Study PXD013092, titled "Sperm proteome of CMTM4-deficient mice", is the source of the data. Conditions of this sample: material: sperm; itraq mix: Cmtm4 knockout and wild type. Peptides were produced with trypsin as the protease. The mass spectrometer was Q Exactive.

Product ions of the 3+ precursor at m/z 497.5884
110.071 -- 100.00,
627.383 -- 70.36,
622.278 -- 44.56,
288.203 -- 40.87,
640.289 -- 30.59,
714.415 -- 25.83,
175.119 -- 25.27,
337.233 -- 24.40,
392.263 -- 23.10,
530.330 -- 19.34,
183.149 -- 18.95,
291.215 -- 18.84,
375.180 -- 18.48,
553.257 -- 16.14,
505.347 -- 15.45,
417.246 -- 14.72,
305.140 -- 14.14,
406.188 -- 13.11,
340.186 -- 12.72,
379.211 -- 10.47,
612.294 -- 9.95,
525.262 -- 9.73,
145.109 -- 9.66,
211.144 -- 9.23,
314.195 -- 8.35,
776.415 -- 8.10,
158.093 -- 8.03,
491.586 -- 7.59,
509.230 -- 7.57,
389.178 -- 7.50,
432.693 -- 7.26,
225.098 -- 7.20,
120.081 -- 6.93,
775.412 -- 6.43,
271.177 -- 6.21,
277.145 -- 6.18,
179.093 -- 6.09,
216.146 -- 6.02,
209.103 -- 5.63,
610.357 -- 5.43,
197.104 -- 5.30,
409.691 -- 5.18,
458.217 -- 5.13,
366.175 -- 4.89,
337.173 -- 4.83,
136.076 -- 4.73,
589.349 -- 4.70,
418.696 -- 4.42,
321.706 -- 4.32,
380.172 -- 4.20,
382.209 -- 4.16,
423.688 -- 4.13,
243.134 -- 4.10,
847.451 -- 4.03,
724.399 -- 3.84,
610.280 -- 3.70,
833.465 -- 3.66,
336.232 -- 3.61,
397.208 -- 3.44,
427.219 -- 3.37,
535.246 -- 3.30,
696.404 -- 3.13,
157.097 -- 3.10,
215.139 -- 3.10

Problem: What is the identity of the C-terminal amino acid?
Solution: Arginine (R)

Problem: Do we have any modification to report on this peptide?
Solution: Yes. Mods: an iTRAQ 4-plex tag on the N-terminus and carbamidomethylation on C1.

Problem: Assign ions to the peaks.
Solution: y1 = 175.119, y2 = 288.203, y3 = 417.246, y4 = 530.330, y5 = 627.383, y5²⁺ = 314.195, y6 = 714.415, b1 = 305.140, b2 = 406.188, b3 = 553.257, b4 = 640.289, b5²⁺ = 389.178, b6²⁺ = 432.693, y1-NH3 = 158.093, y2-NH3 = 271.177, y5-NH3 = 610.357, y6-H2O = 696.404, y7-H2O = 833.465, b3-H2O = 535.246, b4-H2O = 622.278, b5-H2O²⁺ = 380.172, b6-H2O²⁺ = 423.688, a1 = 277.145, a3 = 525.262, a4 = 612.294, parent-H2O³⁺ = 491.586, int PI-CO = 183.149, int SH-CO = 197.104, int PI = 211.144, int IE-CO = 215.139, int SH = 225.098, int IE = 243.134, int PIE = 340.186, int SPIE = 427.219, H immonium = 110.071, F immonium = 120.081, cleaved tag = 145.109

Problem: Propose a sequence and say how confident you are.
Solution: [iTRAQ4plex]-C[Carbamidomethyl]TFSHSPIELR (99%)

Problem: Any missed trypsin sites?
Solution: The peptide contains none.

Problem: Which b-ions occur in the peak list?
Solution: b1, b2, b3, b4, b5 and b6.

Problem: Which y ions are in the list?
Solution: y1, y2, y3, y4, y5 and y6.